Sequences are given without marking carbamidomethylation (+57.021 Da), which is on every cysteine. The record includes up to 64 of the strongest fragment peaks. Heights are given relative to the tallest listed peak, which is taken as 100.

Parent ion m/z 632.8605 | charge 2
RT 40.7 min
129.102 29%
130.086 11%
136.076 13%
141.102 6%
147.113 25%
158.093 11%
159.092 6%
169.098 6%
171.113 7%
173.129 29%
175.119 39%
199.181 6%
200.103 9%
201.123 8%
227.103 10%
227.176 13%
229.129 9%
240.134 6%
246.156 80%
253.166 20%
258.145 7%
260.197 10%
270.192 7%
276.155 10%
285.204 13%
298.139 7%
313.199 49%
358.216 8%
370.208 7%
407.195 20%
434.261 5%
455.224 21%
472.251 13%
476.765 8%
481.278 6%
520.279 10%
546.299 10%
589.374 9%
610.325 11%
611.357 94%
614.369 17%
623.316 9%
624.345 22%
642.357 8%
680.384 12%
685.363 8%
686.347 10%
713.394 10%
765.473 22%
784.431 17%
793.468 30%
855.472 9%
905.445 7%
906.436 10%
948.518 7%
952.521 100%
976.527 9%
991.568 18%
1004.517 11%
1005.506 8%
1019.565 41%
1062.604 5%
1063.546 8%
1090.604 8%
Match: (carb)-LRPAAAGLPEAR
Certainty: confident, 99%
Next best: none found
Modified residues: carbamylation on the N-terminus
Formula: C54H93N19O16
Precursor error: +1.3 ppm
Bond coverage: 9 of 11
Source protein: ATP-binding cassette sub-family B member 10, mitochondrial (ABCB10, Q9NRK6)
Position in protein: 147-158
Neutral mass: 1263.706 Da
Peak labels: 129.102 a1 | 141.102 int. PA-CO | 158.093 y1-NH3 | 169.098 int. PA | 171.113 int. GL | 175.119 y1 | 200.103 int. AAG | 227.103 int. PE | 229.129 y2-NH3 | 240.134 int. PAA | 246.156 y2 | 285.204 a2 | 298.139 int. PEA | 313.199 b2 | 455.224 y4-NH3 | 472.251 y4 | 476.765 y10++ | 481.278 int. PAAAGL | 546.299 y11-NH3++ | 624.345 prec-NH3++ | 642.357 y6 | 680.384 b7 | 713.394 y7 | 765.473 a8 | 784.431 y8 | 793.468 b8 | 855.472 y9 | 952.521 y10 | 991.568 a10 | 1019.565 b10 | 1062.604 a11 | 1090.604 b11

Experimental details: The origin of the sample is Homo sapiens. The digesting enzyme was trypsin. Fragmentation was done with HCD.